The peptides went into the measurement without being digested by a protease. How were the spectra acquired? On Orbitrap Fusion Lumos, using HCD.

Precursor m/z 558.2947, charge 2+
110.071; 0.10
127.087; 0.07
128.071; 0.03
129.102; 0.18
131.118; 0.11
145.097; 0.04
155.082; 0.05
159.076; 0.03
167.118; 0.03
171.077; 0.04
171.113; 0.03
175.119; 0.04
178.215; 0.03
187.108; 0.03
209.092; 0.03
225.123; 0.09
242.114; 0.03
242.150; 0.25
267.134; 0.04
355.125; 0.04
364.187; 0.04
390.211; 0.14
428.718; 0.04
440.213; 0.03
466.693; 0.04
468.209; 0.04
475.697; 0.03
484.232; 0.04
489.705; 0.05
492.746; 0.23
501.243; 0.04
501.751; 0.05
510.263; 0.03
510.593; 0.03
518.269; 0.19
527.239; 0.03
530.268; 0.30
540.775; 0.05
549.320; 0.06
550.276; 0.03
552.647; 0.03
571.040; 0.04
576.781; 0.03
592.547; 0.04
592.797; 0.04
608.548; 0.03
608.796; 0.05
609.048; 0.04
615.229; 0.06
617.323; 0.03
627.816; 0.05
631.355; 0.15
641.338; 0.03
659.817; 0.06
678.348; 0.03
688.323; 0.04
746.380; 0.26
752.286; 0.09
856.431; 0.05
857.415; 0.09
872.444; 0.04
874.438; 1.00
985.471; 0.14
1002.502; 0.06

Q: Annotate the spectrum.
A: y1 +R (175.119), y3 +SQ (390.211), y4 +Q (518.269), y5 +I (631.355), y6 +D (746.380), y7 +Q (874.438), y8 +Q (1002.502), y8 2+ (501.751), b2 +IQ (242.150), y4-NH3 (501.243), y7-H2O (856.431), y7-NH3 (857.415), y7-H2O 2+ (428.718), y8-NH3 (985.471), y8-H2O 2+ (492.746), b2-NH3 (225.123), b4-NH3 (468.209)

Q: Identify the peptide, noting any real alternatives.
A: IQQDIQSQR
Match confidence: 0.99